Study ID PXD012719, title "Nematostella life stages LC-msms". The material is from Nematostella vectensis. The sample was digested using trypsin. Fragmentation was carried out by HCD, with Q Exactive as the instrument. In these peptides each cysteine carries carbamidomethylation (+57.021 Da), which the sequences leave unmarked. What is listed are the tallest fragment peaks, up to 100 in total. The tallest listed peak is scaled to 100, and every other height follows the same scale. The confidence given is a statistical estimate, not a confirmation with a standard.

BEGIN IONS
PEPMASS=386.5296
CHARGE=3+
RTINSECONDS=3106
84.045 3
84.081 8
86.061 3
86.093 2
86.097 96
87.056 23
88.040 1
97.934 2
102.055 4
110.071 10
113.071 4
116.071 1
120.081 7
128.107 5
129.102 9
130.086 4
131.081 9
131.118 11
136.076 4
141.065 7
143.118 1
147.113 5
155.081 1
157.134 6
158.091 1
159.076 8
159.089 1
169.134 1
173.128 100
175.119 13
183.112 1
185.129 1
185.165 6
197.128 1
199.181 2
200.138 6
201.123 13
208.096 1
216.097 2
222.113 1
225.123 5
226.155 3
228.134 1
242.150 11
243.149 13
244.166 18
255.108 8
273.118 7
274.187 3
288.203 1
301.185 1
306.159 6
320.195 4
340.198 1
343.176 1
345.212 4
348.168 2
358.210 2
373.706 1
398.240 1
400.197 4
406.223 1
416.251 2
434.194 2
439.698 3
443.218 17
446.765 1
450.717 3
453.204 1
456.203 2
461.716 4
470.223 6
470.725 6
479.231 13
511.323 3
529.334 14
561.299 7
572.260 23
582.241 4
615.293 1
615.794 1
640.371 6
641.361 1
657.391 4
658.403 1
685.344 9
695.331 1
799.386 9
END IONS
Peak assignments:
mz,ion
84.045,immonium E-18
86.097,immonium L/I
87.056,immonium N
102.055,immonium E
110.071,immonium H
131.081,internal GT-28
141.065,internal GT-18
158.091,y1-17
159.076,internal GT
173.128,a2
175.119,y1
183.112,b2-18
200.138,internal NI-28
201.123,b2
216.097,internal TN
222.113,y3(2+)
228.134,internal NI
255.108,internal GTN-18
273.118,internal GTN
306.159,y2
343.176,y5(2+)
400.197,y6(2+)
443.218,y3
450.717,y7(2+)
456.203,b5-17
470.223,y8-18(2+)
470.725,y8-18(2+) isotope
479.231,y8(2+)
572.260,y4
685.344,y5
799.386,y6
Peptide: SLGTNIEHMR
ID confidence: almost certain, 99%
PTMs: none; Elemental formula: C47H80N16O16S; Theoretical neutral mass: 1156.5659 Da; Matched intensity: 65%; Bond coverage: 8 of 9; Taxon: Nematostella vectensis; Stretches of unproven order: S1-L2